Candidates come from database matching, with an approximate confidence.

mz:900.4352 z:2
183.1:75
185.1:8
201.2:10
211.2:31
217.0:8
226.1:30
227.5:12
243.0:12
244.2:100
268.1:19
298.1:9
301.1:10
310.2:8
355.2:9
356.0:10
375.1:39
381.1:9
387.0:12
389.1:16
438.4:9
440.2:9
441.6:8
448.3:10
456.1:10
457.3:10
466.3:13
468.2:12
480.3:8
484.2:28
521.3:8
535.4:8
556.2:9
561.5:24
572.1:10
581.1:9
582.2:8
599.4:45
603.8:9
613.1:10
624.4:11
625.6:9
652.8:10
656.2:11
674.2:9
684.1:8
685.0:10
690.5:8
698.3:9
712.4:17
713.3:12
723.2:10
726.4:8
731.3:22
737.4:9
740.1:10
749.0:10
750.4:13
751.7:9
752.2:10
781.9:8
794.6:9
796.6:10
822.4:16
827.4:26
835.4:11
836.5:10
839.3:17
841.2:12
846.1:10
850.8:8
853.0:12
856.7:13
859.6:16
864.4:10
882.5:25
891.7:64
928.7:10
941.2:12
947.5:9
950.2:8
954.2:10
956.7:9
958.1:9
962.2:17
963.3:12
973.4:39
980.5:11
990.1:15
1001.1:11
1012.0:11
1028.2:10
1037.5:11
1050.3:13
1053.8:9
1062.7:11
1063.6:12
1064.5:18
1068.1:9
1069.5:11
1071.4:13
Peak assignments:
- 244.2: y2
- 375.1: y3
- 561.5: y4
- 674.2: y5
- 731.3: y6
- 859.6: y7
- 973.4: y8
- 211.2: b2
- 268.1: b3
- 355.2: b4
- 484.2: b5
- 599.4: b6
- 712.4: b7
- 827.4: b8
- 1069.5: b10
- 226.1: y2-H2O
- 466.3: b5-H2O
- 183.1: a2
- 891.7: parent-H2O²⁺
Proposed peptides:
* PLGSEDIDNQGLWMPK - 0.99
Calculated monoisotopic mass: 1798.8560 Da
Precursor mass error: -0.1 ppm
Explained intensity: 42%
Cleavages seen: 13 of 15
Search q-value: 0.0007
Protein's organism: Mus musculus
Measured neutral mass: 1798.856 Da
Order not fixed by the main ion series: P1-L2, P15-K16

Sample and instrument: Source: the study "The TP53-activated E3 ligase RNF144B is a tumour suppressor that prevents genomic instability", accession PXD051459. Sampled organism(s): Mus musculus. Recorded for this sample: material: oncogene-expressing (E1A, HRas G12V) mouse embryonic fibroblasts; genotype: control shRNA (Renilla); medium: DMEM with 10% FBS. Protease for the digest: trypsin. The fragmentation method was HCD, and the measurements were made on Orbitrap Eclipse. Fragment m/z values are accurate only to about 0.5.